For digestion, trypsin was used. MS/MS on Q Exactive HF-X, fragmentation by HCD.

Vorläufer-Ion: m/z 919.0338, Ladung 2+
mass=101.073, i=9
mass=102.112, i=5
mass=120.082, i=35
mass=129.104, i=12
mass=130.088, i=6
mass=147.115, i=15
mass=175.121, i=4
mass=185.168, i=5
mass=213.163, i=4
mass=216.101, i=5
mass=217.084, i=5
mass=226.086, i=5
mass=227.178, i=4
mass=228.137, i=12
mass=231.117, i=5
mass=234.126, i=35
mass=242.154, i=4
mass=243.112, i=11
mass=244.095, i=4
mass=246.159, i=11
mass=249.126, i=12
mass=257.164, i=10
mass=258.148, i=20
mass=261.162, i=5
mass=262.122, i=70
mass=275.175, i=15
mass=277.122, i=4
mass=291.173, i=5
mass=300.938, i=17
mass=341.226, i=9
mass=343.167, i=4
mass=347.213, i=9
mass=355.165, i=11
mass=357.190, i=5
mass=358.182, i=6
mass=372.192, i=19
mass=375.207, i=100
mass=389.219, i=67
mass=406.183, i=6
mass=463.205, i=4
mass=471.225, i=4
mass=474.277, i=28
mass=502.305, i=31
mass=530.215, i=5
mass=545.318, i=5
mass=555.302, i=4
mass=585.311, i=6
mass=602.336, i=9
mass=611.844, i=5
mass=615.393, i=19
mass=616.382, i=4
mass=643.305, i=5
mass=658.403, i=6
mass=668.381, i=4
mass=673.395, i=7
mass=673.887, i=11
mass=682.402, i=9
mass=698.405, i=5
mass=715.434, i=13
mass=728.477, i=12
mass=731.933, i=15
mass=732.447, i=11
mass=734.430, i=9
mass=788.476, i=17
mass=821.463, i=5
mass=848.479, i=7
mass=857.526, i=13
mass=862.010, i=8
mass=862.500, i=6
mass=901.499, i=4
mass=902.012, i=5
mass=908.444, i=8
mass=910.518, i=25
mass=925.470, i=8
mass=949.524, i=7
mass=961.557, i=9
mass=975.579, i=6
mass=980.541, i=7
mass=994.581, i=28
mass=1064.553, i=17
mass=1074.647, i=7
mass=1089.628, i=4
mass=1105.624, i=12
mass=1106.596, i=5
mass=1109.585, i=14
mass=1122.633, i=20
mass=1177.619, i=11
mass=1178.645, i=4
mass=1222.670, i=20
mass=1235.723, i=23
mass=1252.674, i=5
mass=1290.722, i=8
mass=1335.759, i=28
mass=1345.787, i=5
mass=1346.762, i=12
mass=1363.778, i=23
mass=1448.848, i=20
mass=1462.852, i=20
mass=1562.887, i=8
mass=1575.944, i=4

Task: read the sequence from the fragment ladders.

The precursor ion (m/z 919.0338, charge 2+) has a neutral mass of 1836.053 Da.

y ions in order from the C-terminus, measured from water plus a proton (19.018):
y1 147.115: +128.097 = K
y2 275.175: +128.060 = Q
y3 389.219: +114.044 = N
y4 502.305: +113.086 = L/I
y5 615.393: +113.088 = L/I
y6 728.477: +113.084 = L/I
y7 857.526: +129.049 = E
y8 994.581: +137.055 = H
y9 1122.633: +128.052 = Q
y10 1235.723: +113.090 = L/I
y11 1363.778: +128.055 = Q
y12 1462.852: +99.074 = V
y13 1575.944: +113.092 = L/I
Whole peptide (MH+) minus the last y ion: 261.12 = a gap consistent with F + N

From a start of one proton (1.007), the b ions read from the N-terminal end:
b2 262.122: +261.115 = a gap consistent with F + N
b3 375.207: +113.085 = L/I
b4 474.277: +99.070 = V
b5 602.336: +128.059 = Q
b ion 980.541: +378.205 = an unresolved gap
b ion 1109.585: +129.044 = E
b ion 1222.670: +113.085 = L/I
b ion 1335.759: +113.089 = L/I
b ion 1448.848: +113.089 = L/I
b ion 1562.887: +114.039 = N
The last b ion falls 256.16 short of MH+ minus water, which corresponds to a gap consistent with K + Q

What the steps support is {261.115}LVQLQHELLLNQK; they leave the rest open. I and L are not distinguished.

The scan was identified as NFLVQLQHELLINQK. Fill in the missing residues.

NF accounts for the 261.115 gap (calc. 261.111).
The peptide's calculated mass is 1836.026 Da.

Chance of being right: 99%
Fragment assignments: 101.073: Imm-Q; 120.082: Imm-F; 129.104: y1-H2O; 130.088: y1-NH3; 147.115: y1; 185.168: LV-CO internal; 213.163: LV internal; 227.178: LL internal; 228.137: VQ internal; 234.126: a2; 242.154: QL internal; 243.112: NQ internal; 257.164: y2-H2O; 258.148: y2-NH3; 261.162: FL internal; 262.122: b2; 275.175: y2; 341.226: LVQ internal; 347.213: a3; 358.182: b3-NH3; 372.192: y3-NH3; 375.207: b3; 389.219: y3; 474.277: b4; 502.305: y4; 555.302: b9++; 585.311: b5-NH3; 602.336: b5; 611.844: b10++; 615.393: y5; 668.381: b11++; 673.395: y11-H2O++; 673.887: y11-NH3++; 682.402: y11++; 698.405: b6-NH3; 728.477: y6; 731.933: y12++; 788.476: y13++; 857.526: y7; 862.010: y14++; 910.518: precursor-NH3++; 980.541: b8; 994.581: y8; 1105.624: y9-NH3; 1109.585: b9; 1122.633: y9; 1222.670: b10; 1235.723: y10; 1335.759: b11; 1345.787: y11-H2O; 1346.762: y11-NH3; 1363.778: y11; 1448.848: b12; 1462.852: y12; 1562.887: b13; 1575.944: y13
Another precursor seems to contribute: SETTELIDQYLALDAR, 2+, precursor 919.48. Ions: 175.121: y1; 217.084: b2; 246.159: y2; 821.463: y7; 949.524: y8; 1064.553: y9; 1290.722: y11